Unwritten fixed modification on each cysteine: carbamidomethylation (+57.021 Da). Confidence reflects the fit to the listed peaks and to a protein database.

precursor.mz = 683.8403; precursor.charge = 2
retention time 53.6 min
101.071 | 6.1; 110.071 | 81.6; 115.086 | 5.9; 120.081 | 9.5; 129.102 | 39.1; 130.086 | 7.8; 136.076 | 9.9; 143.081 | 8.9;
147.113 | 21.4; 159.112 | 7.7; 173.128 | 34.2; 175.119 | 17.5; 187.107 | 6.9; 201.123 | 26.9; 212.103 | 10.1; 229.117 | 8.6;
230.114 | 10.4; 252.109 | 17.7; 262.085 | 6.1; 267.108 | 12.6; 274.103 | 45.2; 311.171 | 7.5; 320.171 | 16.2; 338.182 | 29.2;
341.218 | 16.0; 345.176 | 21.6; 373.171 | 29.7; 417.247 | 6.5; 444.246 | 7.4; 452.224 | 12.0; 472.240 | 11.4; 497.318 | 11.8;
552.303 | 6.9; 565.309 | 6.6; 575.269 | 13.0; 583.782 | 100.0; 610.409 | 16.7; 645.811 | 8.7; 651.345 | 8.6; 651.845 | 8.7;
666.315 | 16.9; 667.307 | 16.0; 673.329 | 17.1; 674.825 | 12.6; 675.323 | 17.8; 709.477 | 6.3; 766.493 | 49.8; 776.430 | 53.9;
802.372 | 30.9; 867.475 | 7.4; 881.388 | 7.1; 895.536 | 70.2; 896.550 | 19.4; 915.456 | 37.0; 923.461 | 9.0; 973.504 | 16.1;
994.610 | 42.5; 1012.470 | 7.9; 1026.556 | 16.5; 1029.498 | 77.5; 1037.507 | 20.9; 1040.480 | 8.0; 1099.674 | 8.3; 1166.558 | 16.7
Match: SIHNLESTYFR
Assignment confidence: very strong, 99%
PTMs: none
Share of listed intensity explained: 44%
Cleavages seen: 6 of 10
Residues the ladder does not order: S1-I2, S7-F10
Peak labels:
583.782 → y9(2+)
110.071 → imm H
1029.498 → y8
915.456 → y7
173.128 → a2
802.372 → y6
338.182 → b3
201.123 → b2
675.323 → prec-NH3(2+)
252.109 → int HN
175.119 → y1
673.329 → y5
1166.558 → y9
320.171 → b3-H2O
575.269 → y9-NH3(2+)
452.224 → b4
136.076 → imm Y
120.081 → imm F
1012.470 → y8-NH3
565.309 → b5
Likely co-fragmented peptide: TGDVVEGVIRPPK, charge 2, m/z 683.89; its peaks: y1 147.113, b3 274.103, y3 341.218, b4 373.171, b5 472.240, y4 497.318, y7 766.493, y8 895.536, y9 994.610, b10 1026.556

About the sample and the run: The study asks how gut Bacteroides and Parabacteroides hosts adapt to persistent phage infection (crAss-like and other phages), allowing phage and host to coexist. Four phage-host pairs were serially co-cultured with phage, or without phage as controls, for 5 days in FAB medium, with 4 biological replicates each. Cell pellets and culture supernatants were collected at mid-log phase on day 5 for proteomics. Proteolysis: trypsin. Data were collected with HCD fragmentation on Orbitrap Exploris 480.